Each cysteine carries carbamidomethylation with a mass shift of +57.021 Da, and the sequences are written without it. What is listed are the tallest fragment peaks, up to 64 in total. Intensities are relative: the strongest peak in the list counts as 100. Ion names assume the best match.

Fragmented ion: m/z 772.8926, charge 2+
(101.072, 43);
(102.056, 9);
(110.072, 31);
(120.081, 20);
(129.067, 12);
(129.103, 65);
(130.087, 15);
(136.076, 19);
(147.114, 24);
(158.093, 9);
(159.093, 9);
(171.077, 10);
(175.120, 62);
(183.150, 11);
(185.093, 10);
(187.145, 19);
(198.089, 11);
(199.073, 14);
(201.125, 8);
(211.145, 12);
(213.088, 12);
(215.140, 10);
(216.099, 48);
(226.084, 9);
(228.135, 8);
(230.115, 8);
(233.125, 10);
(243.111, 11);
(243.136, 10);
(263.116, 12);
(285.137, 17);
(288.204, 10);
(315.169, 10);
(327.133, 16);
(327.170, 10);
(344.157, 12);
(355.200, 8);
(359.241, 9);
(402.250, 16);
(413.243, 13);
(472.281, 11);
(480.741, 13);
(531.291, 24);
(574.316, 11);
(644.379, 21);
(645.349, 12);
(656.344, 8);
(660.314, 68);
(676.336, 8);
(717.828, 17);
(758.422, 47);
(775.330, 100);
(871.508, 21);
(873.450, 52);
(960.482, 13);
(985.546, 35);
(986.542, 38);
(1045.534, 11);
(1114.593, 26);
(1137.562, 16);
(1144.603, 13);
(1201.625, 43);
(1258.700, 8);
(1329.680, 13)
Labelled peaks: 175.12 [y1 +R] | 288.20 [y2 +L] | 402.25 [y3 +N] | 531.29 [y4 +E] | 644.38 [y5 +L] | 758.42 [y6 +N] | 871.51 [y7 +L] | 985.55 [y8 +N] | 1114.59 [y9 +E] | 1201.63 [y10 +S] | 1329.68 [y11 +Q] | 216.10 [b2 +TN] | 344.16 [b3 +Q] | 158.09 [y1-NH3] | 656.34 [y11-H2O^2] | 198.09 [b2-H2O] | 199.07 [b2-NH3] | 327.13 [b3-NH3] | 101.07 [immonium Q] | 102.06 [immonium E] | 986.54 [y8 iso1]
Candidate: TNQSENLNLENLR, 0.99
PTMs: none
Chemical formula: C62H105N21O25
Precursor error: +7.5 ppm
Matched intensity: 40%
Backbone bonds with an ion: 11 of 12
Protein match: Uncharacterized protein (CAALFM_C502590CA, A0A1D8PNG7)
Residues: 527-539
Species: Candida albicans
Residues the ladder does not order: T1-N2

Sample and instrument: The sample was prepared from Candida albicans. Sample conditions: material: isolated mitochondria; extract: FASP trypsin digest. Enzyme: trypsin. Acquired on LTQ Orbitrap Elite with HCD.